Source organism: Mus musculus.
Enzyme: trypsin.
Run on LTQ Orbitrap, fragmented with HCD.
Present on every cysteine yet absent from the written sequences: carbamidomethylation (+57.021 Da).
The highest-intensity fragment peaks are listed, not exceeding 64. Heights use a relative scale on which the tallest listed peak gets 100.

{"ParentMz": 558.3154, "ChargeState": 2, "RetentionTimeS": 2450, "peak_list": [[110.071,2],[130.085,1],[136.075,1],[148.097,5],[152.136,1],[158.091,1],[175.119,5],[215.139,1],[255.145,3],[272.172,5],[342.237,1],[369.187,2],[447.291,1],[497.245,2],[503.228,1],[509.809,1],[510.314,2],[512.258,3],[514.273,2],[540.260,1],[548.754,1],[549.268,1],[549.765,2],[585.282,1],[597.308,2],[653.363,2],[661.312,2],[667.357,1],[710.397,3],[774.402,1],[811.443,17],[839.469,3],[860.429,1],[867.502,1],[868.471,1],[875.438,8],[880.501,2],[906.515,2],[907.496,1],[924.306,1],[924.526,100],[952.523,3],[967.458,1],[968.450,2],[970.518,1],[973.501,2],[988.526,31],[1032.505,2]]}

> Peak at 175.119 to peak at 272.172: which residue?
The residue matching the gap of 97.053 is proline (P), residue mass 97.053.

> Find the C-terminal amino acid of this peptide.
Arginine [R].

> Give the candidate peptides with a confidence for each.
{"(me2)-VITIM(ox)QNPR": "90%"}

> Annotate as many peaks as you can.
158.091: y1-NH3
175.119: y1
255.145: y2-NH3
272.172: y2
342.237: b3
369.187: y3-NH3
497.245: y4-NH3
503.228: int IM(ox)QN
514.273: y4
597.308: y5-CH4SO
661.312: y5
710.397: y6-CH4SO
774.402: y6
811.443: y7-CH4SO
875.438: y7
924.526: y8-CH4SO
970.518: y8-H2O
988.526: y8